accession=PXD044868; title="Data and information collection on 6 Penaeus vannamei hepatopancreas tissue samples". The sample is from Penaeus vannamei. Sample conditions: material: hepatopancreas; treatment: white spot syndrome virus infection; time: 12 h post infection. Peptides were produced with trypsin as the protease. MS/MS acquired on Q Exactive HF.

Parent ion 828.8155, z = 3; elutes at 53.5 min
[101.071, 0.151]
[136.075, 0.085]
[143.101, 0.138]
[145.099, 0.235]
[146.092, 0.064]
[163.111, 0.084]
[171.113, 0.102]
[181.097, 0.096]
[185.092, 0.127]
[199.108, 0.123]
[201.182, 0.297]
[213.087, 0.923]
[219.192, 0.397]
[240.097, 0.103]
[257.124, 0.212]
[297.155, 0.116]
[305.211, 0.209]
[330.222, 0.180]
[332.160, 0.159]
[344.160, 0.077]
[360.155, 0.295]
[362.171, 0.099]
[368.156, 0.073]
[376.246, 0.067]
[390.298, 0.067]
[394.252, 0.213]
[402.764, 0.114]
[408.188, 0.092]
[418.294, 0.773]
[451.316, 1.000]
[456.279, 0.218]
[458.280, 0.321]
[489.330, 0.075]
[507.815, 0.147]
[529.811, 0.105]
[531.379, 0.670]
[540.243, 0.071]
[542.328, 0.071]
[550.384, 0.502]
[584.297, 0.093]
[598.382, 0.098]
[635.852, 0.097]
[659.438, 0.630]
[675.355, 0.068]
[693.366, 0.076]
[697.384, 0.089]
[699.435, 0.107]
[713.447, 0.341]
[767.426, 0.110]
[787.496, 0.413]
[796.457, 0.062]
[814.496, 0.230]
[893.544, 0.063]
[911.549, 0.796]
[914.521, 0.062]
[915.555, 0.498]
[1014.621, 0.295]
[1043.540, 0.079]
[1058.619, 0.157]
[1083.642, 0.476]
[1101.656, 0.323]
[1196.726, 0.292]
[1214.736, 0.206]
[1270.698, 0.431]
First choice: (+304.21)-LLQQQVSLPDFPTYVK(+304.21) [high, 99%]
Mods: an iTRAQ 8-plex tag on the N-terminus and an iTRAQ 8-plex tag on K16; Calculated monoisotopic mass: 2483.4249 Da; Mass error: -0.1 ppm; Matched intensity: 74%; Bonds covered: 14 of 15; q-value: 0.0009
Peak assignments:
* 451.316 = y1
* 213.087 = PD internal
* 911.549 = y5
* 418.294 = b1
* 531.379 = b2
* 659.438 = b3
* 550.384 = y2
* 915.555 = b5
* 1083.642 = b7-H2O
* 1270.698 = y8
* 787.496 = b4
* 713.447 = y3
* 1101.656 = b7
* 360.155 = PDF internal
* 1014.621 = b6
* 1196.726 = b8-H2O
* 814.496 = y4
* 456.279 = y5^2
* 257.124 = QQ internal
* 305.211 = tag ion
* 1214.736 = b8
* 1058.619 = y6
* 101.071 = imm(Q)
* 185.092 = PD-CO internal
* 199.108 = PT internal
* 529.811 = y6^2
* 171.113 = PT-CO internal
* 362.171 = PTY internal
* 635.852 = y8^2
* 181.097 = PT-H2O internal
* 136.075 = imm(Y)
* 344.160 = PTY-H2O internal
* 390.298 = a1
* 893.544 = y5-H2O